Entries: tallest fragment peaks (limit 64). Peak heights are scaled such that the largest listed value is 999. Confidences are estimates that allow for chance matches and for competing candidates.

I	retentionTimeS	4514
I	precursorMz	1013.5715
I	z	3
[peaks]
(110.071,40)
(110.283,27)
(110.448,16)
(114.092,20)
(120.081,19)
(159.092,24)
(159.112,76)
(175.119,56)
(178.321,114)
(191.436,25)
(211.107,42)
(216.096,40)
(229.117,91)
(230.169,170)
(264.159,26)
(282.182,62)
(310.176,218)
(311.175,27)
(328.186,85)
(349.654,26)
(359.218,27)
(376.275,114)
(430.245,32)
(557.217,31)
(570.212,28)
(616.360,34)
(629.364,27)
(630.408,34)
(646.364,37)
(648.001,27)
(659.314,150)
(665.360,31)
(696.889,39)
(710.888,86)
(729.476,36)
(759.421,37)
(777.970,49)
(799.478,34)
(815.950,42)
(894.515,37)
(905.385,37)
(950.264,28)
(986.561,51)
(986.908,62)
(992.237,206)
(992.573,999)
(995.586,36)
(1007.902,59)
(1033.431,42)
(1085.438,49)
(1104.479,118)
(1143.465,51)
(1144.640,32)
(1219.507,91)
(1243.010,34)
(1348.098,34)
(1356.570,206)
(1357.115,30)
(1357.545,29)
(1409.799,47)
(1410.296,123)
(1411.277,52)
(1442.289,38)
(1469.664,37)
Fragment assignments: y1 = 376.275 | y4 = 995.586 | b1 = 359.218 | b2 = 430.245 | b6 = 1144.640 | b7^2+ = 646.364 | b8^2+ = 710.888 | b9^2+ = 759.421 | b10^2+ = 815.950 | p-64^3+ = 992.237 | p-17^3+ = 1007.902 | immonium F = 120.081 | immonium W = 159.092 | whole tag = 230.169
Leading candidate: [TMT6plex]-EAVEK[TMT6plex]EFEPLLNWM[Oxidation]K[TMT6plex]DK[TMT6plex] (90%)
Modified residues: a TMT 6/10/11-plex tag on the N-terminus, a TMT 6/10/11-plex tag on K5, oxidation on M14, a TMT 6/10/11-plex tag on K15 and a TMT 6/10/11-plex tag on K17
Formula: C128[13C]16H228N26[15N]4O38S
Calculated mass: 3037.6970 Da
Error: -1.4 ppm
Share of listed intensity explained: 20%
Bonds covered: 9 of 16
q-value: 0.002
Measured neutral mass: 3037.693 Da

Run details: The sample derives from Homo sapiens. Conditions of this sample: material: cultured cells. The peptides come from proteins digested with trypsin. Acquired on Orbitrap Fusion Lumos with HCD.